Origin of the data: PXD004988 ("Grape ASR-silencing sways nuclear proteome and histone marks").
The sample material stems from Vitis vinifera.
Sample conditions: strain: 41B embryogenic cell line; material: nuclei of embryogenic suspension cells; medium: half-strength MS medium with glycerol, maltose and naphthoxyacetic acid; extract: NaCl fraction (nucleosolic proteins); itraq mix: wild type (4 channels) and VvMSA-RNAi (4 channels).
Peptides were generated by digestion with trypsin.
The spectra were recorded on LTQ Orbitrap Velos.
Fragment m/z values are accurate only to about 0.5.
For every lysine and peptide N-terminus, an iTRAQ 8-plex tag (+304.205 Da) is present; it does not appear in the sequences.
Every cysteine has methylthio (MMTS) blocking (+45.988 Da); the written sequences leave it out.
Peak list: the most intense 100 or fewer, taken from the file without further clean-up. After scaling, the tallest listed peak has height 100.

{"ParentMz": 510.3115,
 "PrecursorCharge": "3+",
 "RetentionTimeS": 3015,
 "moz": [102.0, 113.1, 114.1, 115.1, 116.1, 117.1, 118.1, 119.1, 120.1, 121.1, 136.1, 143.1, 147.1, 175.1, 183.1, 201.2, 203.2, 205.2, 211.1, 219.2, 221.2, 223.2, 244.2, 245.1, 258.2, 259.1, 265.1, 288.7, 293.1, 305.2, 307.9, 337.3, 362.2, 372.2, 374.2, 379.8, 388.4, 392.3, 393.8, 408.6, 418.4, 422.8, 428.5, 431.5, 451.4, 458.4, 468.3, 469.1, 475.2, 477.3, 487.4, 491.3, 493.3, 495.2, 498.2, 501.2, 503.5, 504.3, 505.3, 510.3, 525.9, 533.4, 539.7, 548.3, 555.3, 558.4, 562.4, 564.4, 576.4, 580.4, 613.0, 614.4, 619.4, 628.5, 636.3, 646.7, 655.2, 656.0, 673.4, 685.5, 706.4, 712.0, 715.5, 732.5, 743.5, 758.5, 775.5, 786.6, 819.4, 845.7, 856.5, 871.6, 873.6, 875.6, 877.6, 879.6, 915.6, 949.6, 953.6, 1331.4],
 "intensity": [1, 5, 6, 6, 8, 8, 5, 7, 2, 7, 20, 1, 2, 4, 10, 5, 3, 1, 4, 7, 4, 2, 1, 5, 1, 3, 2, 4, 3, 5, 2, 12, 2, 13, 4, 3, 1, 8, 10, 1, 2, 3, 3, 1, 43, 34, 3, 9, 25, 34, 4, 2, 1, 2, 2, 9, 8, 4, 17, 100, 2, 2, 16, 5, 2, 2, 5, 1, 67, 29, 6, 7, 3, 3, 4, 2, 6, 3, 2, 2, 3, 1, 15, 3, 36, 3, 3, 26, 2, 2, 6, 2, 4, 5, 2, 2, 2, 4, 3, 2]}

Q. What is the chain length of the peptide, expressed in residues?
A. The peptide is 8 residues long.

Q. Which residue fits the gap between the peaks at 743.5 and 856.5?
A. The gap comes to 113.0. The residue that fits is leucine or isoleucine (L/I), residue mass 113.1.

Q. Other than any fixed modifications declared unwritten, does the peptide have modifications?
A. No, there is none to report.

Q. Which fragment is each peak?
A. y1 = 451.4 | y2 = 580.4 | y3 = 743.5 | y3^2+ = 372.2 | y4 = 856.5 | y5 = 953.6 | b1 = 392.3 | b2 = 505.3 | b3 = 576.4 | b4 = 673.4 | b4^2+ = 337.3 | b5 = 786.6 | b5^2+ = 393.8 | b6 = 949.6 | b6^2+ = 475.2 | b7^2+ = 539.7 | y2-H2O = 562.4 | b2-H2O = 487.4 | b3-H2O = 558.4 | a3 = 548.3 | a2 or y5^2+ = 477.3 | imm(Y) = 136.1

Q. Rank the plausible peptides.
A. SLAPIYEK (confidence 99%)

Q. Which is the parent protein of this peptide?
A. protein disulfide-isomerase (VitviT2T_020858, A0ABY9D7D2), residues 175 to 182; number of other genes with the same peptide: 2.

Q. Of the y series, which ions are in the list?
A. y1, y2, y3, y4 and y5.

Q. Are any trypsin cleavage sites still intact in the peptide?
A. No, none.

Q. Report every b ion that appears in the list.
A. b1, b2, b3, b4, b5, b6 and b7.